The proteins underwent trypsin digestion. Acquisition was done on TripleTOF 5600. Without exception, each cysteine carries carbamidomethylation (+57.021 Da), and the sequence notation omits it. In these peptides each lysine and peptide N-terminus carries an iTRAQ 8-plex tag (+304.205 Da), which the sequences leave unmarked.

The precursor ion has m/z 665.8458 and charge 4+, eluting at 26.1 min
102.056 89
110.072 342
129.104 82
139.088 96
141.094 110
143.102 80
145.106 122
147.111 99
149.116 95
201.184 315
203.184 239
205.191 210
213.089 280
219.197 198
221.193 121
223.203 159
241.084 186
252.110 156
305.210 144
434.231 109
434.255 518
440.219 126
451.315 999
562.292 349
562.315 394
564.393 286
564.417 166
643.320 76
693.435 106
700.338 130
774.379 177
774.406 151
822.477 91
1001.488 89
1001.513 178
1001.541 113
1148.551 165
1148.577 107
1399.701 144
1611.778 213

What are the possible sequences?
* EQPDLNFHNPDVQEEIK (99%)

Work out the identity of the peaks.
451.315 [y1+], 434.255 [b1+], 562.315 [b2+], 110.072 [H immonium], 564.393 [y2+], 1611.778 [b11+], 1001.513 [b6+], 774.406 [b4+], 305.210 [cleaved tag], 1399.701 [b9+], 700.338 [b9++], 1148.577 [b7+], 693.435 [y3+], 822.477 [y4+], 102.056 [E immonium], 643.320 [b8++]

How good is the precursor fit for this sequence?
m/z (calc) = 665.8499; error = -6.1 ppm.

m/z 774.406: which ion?
m/z 774.406, ion b4+, the first 4 residues (EQPD), charge 1+.

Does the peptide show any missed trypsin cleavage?
Zero.